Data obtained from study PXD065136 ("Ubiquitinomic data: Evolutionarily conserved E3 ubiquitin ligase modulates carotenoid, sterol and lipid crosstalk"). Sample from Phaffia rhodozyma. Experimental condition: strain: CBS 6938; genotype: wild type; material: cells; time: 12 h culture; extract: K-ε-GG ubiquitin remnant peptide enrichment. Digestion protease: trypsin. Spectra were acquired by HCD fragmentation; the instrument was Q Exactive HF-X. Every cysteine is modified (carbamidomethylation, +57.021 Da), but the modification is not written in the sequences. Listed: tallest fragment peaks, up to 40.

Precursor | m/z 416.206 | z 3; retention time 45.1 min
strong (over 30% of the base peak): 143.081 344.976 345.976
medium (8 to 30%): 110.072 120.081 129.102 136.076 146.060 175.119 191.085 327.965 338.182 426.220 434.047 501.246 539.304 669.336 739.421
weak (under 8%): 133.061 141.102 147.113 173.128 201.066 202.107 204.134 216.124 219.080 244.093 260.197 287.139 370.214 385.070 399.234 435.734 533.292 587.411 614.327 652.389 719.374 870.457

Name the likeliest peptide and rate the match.
SMGTMSLIHNR
P(correct): 99%
Other contenders: nothing close

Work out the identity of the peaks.
ion	m/z
y1	175.119
y3	426.220
y4	539.304
y5	652.389
y6	739.421
y6++	370.214
y7	870.457
y7++	435.734
b2	219.080
a2	191.085
immonium H	110.072

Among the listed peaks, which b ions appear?
b2.

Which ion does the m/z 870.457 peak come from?
It is y7 at m/z 870.457: the last 7 residues (MSLIHNR), charge 1+.

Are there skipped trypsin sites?
None were missed.